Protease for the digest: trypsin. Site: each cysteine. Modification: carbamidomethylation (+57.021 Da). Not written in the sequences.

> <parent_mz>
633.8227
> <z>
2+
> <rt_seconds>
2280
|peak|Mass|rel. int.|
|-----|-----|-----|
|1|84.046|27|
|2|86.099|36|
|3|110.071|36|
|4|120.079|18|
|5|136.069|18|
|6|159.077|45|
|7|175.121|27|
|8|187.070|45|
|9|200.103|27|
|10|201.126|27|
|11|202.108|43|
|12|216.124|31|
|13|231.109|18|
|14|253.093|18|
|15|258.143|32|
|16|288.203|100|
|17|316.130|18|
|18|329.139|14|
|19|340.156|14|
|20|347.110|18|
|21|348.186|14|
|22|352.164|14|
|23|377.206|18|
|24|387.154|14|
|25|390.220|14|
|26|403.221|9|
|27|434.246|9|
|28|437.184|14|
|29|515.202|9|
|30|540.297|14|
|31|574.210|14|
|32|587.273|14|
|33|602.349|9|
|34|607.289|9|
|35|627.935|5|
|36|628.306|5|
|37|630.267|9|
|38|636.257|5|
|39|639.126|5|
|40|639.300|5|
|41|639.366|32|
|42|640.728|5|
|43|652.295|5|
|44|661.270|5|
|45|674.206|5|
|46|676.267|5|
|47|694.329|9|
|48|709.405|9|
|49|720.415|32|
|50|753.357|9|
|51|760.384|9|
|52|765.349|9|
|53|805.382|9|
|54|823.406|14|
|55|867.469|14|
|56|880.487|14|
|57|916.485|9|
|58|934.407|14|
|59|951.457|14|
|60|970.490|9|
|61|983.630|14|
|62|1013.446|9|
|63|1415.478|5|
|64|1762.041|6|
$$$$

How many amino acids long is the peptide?
Length: 11 residues.

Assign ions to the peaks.
y1 175.121
y2 288.203
y3 403.221
y4 540.297
y5 639.366
y7 880.487
b2 187.070
b4 387.154
b5 515.202
b6 628.306
a2 159.077
internal VHD 352.164
imm E-H2O 84.046
imm L/I 86.099
imm H 110.071

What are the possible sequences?
DAEAQLVHDLR
How sure: 0.99

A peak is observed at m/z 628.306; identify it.
That's b6 at m/z 628.306, in other words the first 6 residues (DAEAQL), charge 1+.